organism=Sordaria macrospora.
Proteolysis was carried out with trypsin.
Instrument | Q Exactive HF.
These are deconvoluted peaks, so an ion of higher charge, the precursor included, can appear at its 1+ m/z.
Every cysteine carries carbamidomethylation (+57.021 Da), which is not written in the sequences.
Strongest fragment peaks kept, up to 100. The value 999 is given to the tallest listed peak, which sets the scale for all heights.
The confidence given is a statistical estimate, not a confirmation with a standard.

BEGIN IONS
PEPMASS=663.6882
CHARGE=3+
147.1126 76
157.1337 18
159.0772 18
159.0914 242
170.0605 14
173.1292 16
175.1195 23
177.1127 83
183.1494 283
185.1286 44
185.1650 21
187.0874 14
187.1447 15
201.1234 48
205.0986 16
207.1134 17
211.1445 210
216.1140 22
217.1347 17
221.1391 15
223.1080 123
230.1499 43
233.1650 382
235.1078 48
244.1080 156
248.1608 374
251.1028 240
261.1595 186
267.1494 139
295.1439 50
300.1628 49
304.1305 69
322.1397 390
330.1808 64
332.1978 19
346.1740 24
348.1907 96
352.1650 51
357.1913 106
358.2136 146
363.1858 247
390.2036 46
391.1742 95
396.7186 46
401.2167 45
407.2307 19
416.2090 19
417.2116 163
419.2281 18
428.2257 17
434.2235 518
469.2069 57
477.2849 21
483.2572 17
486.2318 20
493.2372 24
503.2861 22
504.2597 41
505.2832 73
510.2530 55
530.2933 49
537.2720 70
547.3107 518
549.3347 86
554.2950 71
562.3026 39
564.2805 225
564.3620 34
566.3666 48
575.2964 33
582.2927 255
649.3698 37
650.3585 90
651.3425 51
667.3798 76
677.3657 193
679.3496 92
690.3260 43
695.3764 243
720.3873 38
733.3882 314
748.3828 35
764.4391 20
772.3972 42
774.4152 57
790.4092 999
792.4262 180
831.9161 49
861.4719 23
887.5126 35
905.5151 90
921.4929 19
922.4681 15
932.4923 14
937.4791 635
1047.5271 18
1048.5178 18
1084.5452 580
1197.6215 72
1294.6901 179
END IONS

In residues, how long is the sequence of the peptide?
It has 17 residues.

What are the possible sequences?
FLSYALPIFFGWLADTK
Chance of being right: 98%

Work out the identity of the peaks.
147.11 [y1] | 157.13 [internal AL-CO] | 159.09 [imm W] | 173.13 [internal LS-CO] | 183.15 [internal LP-CO] | 185.13 [internal AL] | 201.12 [internal LS] | 205.10 [internal FG] | 207.11 [internal YA-CO] | 211.14 [internal LP] | 216.11 [internal GW-CO] | 223.11 [internal SY-CO] | 230.15 [y2-H2O] | 233.17 [a2] | 235.11 [internal YA] | 244.11 [internal GW] | 248.16 [y2] | 251.10 [internal SY] | 261.16 [b2] | 267.15 [internal FF-CO] | 295.14 [internal FF] | 304.13 [internal SYA-H2O] | 322.14 [internal SYA] | 330.18 [b3-H2O] | 348.19 [b3] | 352.17 [internal FFG] | 357.19 [internal GWL] | 358.21 [internal PIF] | 363.19 [y3] | 391.17 [internal FGW] | 416.21 [y4-H2O] | 428.23 [internal GWLA] | 434.22 [y4] | 486.23 [internal WLAD] | 493.24 [b4-H2O] | 504.26 [internal FGWL] | 505.28 [internal PIFF] | 547.31 [y5] | 554.30 [a5] | 562.30 [internal PIFFG] | 564.28 [b5-H2O] | 582.29 [b5] | 667.38 [a6] | 677.37 [b6-H2O] | 695.38 [b6] | 733.39 [y6] | 748.38 [internal PIFFGW] | 764.44 [a7] | 772.40 [y7-H2O] | 774.42 [b7-H2O] | 790.41 [y7] | 792.43 [b7] | 887.51 [b8-H2O] | 905.52 [b8] | 921.49 [y16++] | 937.48 [y8] | 1084.55 [y9] | 1197.62 [y10] | 1294.69 [y11]